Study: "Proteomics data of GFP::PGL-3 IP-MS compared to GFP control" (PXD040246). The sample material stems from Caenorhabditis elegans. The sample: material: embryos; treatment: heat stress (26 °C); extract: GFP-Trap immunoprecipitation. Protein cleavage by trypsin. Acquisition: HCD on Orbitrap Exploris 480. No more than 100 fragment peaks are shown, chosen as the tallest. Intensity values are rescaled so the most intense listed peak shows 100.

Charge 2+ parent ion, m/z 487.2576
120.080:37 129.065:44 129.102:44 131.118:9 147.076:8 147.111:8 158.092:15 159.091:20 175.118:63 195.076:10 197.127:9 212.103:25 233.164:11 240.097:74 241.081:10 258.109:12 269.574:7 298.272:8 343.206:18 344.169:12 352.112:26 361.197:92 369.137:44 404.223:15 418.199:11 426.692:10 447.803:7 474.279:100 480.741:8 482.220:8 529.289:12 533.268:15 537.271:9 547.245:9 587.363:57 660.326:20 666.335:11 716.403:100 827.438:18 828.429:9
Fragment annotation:
175.12 y1 +R
361.20 y2 +W
474.28 y3 +L
587.36 y4 +L
716.40 y5 +E
258.11 b2 +EQ
158.09 y1-NH3
344.17 y2-NH3
827.44 y6-NH3
240.10 b2-H2O
241.08 b2-NH3
369.14 b3-H2O
482.22 b4-H2O
159.09 imm(W)
Proposed peptides:
- EQELLWR - near certain, 99%
PTMs: none; Mass error: -2.3 ppm; Matched intensity: 61%; Bond coverage: 5 of 6